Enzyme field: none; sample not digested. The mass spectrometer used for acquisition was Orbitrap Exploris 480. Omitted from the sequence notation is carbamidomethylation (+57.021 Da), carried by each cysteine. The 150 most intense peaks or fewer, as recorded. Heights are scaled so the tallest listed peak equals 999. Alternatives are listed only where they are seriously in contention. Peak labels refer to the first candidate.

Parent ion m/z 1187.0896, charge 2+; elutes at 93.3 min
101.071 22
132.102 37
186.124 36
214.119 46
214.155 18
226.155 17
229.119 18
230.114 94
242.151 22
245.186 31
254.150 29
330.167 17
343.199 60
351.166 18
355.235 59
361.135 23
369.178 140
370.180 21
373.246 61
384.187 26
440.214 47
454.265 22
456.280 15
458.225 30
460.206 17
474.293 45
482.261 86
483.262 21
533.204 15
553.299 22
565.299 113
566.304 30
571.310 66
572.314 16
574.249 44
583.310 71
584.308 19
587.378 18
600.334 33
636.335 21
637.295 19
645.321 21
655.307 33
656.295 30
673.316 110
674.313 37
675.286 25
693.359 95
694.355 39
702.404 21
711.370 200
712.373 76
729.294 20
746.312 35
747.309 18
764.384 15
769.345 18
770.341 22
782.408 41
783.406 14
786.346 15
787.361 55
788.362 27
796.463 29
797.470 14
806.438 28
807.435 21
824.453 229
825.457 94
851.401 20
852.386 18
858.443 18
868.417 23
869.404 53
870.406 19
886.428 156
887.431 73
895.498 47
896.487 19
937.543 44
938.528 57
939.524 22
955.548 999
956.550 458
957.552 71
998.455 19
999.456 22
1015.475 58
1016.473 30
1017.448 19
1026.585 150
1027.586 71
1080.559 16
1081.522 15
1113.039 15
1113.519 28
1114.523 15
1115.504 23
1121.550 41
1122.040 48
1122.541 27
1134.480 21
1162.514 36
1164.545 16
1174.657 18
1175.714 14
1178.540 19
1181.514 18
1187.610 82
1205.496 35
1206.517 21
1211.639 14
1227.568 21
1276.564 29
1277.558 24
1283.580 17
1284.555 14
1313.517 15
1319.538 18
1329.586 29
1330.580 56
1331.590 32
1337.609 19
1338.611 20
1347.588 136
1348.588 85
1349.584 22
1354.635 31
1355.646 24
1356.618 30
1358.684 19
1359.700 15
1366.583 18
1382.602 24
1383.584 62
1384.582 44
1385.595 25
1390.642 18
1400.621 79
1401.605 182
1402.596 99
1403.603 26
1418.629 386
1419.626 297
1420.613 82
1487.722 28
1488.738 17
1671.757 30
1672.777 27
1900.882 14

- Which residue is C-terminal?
  Leucine or isoleucine, i.e. L/I.

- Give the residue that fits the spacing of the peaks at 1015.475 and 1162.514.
  It works out to 147.039, which fits methionine (M) with oxidation (residue mass 147.035).

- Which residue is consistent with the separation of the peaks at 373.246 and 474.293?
  They sit 101.047 apart, and that matches threonine (T) (residue mass 101.048).

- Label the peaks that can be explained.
  132.102,y1 +L
245.186,y2 +L
373.246,y3 +Q
474.293,y4 +T
587.378,y5 +L
702.404,y6 +D
955.548,y9 +PGV
1026.585,y10 +A
214.119,b2 +NV
574.249,b6
673.316,b7 +V
787.361,b8 +N
886.428,b9 +V
1015.475,b10 +E
1162.514,b11 +M[Oxidation]
1347.588,b13 +NA
1418.629,b14 +A
1671.757,b17 +PGV
355.235,y3-H2O
456.280,y4-H2O
937.543,y9-H2O
938.528,y9-NH3
384.187,b4-H2O
655.307,b7-H2O
656.295,b7-NH3
769.345,b8-H2O
770.341,b8-NH3
868.417,b9-H2O
869.404,b9-NH3
1329.586,b13-H2O
1354.635,b14-CH4SO
1400.621,b14-H2O
1401.605,b14-NH3
186.124,a2
645.321,a7
214.155,int QL-CO
229.119,int VE
230.114,int TQ
242.151,int QL
254.150,int PGV
330.167,int DLT
343.199,int LTQ
361.135,int STGD
369.178,int PGVD
458.225,int DLTQ
482.261,int PGVDL
583.310,int PGVDLT
101.071,immonium Q
370.180,int PGVD M+1
483.262,int PGVDL M+1
674.313,b7 M+1
788.362,b8 M+1
870.406,b9-NH3 M+1
887.431,b9 M+1
939.524,y9-NH3 M+1
956.550,y9 M+1
957.552,y9 M+2
1016.473,b10 M+1
1027.586,y10 M+1
1348.588,b13 M+1
1349.584,b13 M+2
1355.646,b14-CH4SO M+1
1402.596,b14-NH3 M+1
1403.603,b14-NH3 M+2
1419.626,b14 M+1

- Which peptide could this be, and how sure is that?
  NVSTGDVNVEM[Oxidation]NAAPGVDLTQLL - firm, 99%

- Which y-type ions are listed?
  y1, y2, y3, y4, y5, y6, y9 and y10.

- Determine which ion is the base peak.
  Assignment for m/z 955.548: y9, i.e. the last 9 residues (PGVDLTQLL), charge 1+.

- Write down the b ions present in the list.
  b2, b6, b7, b8, b9, b10, b11, b13, b14 and b17.

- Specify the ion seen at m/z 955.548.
  mz=955.548; ion=y9; description=the last 9 residues (PGVDLTQLL), charge 1+